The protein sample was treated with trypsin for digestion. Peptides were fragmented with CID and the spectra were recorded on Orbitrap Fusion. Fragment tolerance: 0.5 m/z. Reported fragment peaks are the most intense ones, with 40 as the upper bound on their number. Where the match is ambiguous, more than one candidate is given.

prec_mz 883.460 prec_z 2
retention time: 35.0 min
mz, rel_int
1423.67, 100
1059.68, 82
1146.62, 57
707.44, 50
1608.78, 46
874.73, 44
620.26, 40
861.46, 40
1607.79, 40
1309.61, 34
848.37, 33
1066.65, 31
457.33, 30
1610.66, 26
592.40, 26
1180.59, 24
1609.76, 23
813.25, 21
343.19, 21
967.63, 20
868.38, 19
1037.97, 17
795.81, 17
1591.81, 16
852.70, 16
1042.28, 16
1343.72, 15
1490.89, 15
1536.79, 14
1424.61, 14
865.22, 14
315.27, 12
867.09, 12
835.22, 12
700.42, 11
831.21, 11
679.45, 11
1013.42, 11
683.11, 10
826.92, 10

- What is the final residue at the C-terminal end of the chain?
  Arginine, R.

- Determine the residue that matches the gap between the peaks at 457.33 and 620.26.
  The match is tyrosine (Y): gap 162.93, residue mass 163.06.

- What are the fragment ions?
  1423.67: y11
1059.68: y8
1146.62: y9
707.44: b4
874.73: prec-H2O^2
620.26: b3
1309.61: y10
1066.65: b7
457.33: b2
592.40: a3
1180.59: b8
343.19: b1
967.63: b6
1591.81: b11
1343.72: b9
1490.89: b10
1424.61: y11 iso1
315.27: a1
700.42: y5
679.45: a4

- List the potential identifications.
  [TMT6plex]-INYSPYVNYFTR, probability 0.99

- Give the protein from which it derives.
  Probable C-mannosyltransferase DPY19L4 (DPY19L4, Q7Z388), residues 692 to 703.

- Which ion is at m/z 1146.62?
  m/z 1146.62 represents y9, namely the last 9 residues (SPYVNYFTR), charge 1+.

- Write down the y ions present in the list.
  y5, y8, y9, y10 and y11.

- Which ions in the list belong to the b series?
  b1, b2, b3, b4, b6, b7, b8, b9, b10 and b11.